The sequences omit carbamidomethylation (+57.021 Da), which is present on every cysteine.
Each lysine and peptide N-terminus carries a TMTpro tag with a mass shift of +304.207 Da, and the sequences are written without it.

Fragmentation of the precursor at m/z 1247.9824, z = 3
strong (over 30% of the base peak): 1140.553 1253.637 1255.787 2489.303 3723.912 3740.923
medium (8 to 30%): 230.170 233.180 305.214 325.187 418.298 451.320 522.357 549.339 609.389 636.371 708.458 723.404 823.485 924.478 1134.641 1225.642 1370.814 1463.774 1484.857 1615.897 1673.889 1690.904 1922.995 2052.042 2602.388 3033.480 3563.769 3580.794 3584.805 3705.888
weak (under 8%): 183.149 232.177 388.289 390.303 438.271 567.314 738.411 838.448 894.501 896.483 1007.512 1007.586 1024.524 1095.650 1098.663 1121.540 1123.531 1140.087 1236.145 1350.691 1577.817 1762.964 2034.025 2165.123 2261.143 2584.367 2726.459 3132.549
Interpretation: LMSSNSTDLPLNIECFMNDKDVSAK
How sure: 0.99
Precursor mass error: +0.2 ppm | Matched intensity: 66% | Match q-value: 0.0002 | From protein: Heat shock protein 105 kDa (Hsph1, Q66HA8) | Position in protein: 276-300 | Protein's organism: Rattus norvegicus | Observed mass: 3740.925 Da | Order not shown by the fragments: N5-S6, T7-D8
Peak identities:
m/z 305.214: cleaved tag
m/z 325.187: int. PLN
m/z 390.303: a1
m/z 418.298: b1
m/z 438.271: int. LPLN
m/z 451.320: y1
m/z 522.357: y2
m/z 549.339: b2
m/z 567.314: int. PLNIE
m/z 609.389: y3
m/z 636.371: b3
m/z 708.458: y4
m/z 723.404: b4
m/z 823.485: y5
m/z 896.483: a6
m/z 924.478: b6
m/z 1007.512: b7-H2O
m/z 1123.531: b8-NH3
m/z 1140.087: y14^2+
m/z 1140.553: b8
m/z 1225.642: a9
m/z 1236.145: y16-H2O^2+
m/z 1253.637: b9
m/z 1255.787: y6
m/z 1350.691: b10
m/z 1370.814: y7
m/z 1463.774: b11
m/z 1484.857: y8
m/z 1577.817: b12
m/z 1615.897: y9
m/z 1690.904: b13
m/z 1762.964: y10
m/z 1922.995: y11
m/z 2034.025: y12-H2O
m/z 2052.042: y12
m/z 2165.123: y13
m/z 2261.143: y14-H2O
m/z 2489.303: y16
m/z 2584.367: y17-H2O
m/z 2602.388: y17

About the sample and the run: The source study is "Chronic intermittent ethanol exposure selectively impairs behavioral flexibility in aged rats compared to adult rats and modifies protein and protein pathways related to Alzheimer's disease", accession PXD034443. Taxonomy: Rattus norvegicus. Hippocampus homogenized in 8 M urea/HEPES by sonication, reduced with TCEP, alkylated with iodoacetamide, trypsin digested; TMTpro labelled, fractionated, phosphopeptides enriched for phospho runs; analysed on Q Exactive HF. Sample conditions: material: hippocampus; time: aged (70 weeks old at start); tmt mix: ethanol gavage and water gavage rats; fraction: 8. Protein cleavage by trypsin. The mass spectrometer used for acquisition was Q Exactive HF.